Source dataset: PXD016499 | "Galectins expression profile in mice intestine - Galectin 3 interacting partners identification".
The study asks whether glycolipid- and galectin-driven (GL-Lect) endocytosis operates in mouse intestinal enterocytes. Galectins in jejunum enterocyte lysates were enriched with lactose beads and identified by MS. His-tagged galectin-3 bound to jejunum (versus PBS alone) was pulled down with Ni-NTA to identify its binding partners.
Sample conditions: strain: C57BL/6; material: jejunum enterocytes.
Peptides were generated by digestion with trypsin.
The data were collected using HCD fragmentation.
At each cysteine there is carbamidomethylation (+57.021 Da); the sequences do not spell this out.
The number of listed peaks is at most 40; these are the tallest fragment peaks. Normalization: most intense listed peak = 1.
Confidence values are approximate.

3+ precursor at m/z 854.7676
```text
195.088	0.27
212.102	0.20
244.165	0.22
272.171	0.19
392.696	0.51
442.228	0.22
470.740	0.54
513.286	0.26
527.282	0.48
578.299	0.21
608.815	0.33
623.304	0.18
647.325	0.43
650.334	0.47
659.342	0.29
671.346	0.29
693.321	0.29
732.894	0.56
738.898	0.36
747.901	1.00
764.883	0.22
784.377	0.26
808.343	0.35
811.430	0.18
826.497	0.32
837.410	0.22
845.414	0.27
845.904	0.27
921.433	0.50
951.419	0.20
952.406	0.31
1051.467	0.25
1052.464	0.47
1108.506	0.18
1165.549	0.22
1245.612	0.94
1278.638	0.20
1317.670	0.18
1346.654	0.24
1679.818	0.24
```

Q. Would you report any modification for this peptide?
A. No.

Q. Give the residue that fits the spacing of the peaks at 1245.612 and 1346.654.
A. A difference of 101.042 is observed; it matches threonine (T), residue mass 101.048.

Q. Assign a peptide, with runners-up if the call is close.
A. HGGPGLQHVGLYTPNIIDASEGMAK
P(correct): 0.99
Alternative assignments: nothing close

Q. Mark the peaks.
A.
ion	m/z
y12	1245.612
b10(2+)	470.740
b8(2+)	392.696
y9	921.433
b11(2+)	527.282
b13-18(2+)	650.334
b7	647.325
y8	808.343
b12(2+)	608.815
b13(2+)	659.342
y7	693.321
b2	195.088
b8	784.377
y16	1679.818
y13	1346.654
b9(2+)	442.228
b15(2+)	764.883
PN internal	212.102
b13	1317.670
y12(2+)	623.304

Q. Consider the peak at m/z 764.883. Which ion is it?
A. m/z 764.883 is b15(2+): the first 15 residues (HGGPGLQHVGLYTPN), charge 2+.

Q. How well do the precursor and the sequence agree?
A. By calculation the m/z is 854.7638, which means an error of +4.4 ppm.

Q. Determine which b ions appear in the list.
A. b2, b7, b8, b9, b10, b11, b12, b13 and b15.

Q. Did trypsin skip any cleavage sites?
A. There are none.